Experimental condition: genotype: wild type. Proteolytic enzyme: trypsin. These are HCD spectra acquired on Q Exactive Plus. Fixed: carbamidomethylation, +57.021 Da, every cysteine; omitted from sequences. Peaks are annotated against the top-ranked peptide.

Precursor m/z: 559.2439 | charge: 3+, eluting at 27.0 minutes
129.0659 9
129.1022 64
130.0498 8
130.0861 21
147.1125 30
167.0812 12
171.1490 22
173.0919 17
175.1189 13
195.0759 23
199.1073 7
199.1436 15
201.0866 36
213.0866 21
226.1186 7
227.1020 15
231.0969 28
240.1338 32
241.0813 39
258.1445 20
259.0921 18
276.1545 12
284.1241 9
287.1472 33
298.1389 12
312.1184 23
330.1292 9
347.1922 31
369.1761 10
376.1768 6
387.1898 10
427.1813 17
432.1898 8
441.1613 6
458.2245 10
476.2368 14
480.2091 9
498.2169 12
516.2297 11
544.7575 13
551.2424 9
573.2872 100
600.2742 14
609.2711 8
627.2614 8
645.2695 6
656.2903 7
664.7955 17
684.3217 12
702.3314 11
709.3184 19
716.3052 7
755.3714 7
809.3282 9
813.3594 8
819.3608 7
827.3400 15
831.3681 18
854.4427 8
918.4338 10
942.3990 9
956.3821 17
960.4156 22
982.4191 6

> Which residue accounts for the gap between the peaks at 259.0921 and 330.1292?
Observed 71.0371, residue mass 71.0371, matched to alanine (A).

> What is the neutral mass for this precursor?
Take the m/z, subtract 1.00728, multiply what remains by 3, and you get 1674.710 Da.

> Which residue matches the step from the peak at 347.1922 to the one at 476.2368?
The observed gap, 129.0446, agrees with the residue mass of glutamate (E), 129.0426.

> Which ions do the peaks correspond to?
147.11 -> y1; 276.15 -> y2; 347.19 -> y3; 476.24 -> y4; 573.29 -> y5; 287.15 -> y5++; 702.33 -> y6; 831.37 -> y7; 960.42 -> y8; 544.76 -> y9++; 709.32 -> y12++; 516.23 -> y13+++; 259.09 -> b2; 330.13 -> b3; 716.31 -> b6; 129.10 -> y1-H2O; 130.09 -> y1-NH3; 258.14 -> y2-H2O; 458.22 -> y4-H2O; 684.32 -> y6-H2O; 813.36 -> y7-H2O; 942.40 -> y8-H2O; 600.27 -> y10-H2O++; 664.80 -> y11-H2O++; 241.08 -> b2-H2O; 312.12 -> b3-H2O; 441.16 -> b4-H2O; 827.34 -> b7-H2O; 956.38 -> b8-H2O; 231.10 -> a2; 173.09 -> internal EA-CO; 199.11 -> internal EP-CO; 201.09 -> internal EA; 227.10 -> internal EP; 298.14 -> internal PEA; 369.18 -> internal EEK-H2O; 387.19 -> internal EEK; 427.18 -> internal EPEA

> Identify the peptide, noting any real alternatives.
EEAEEKEEEPEAEK (99%)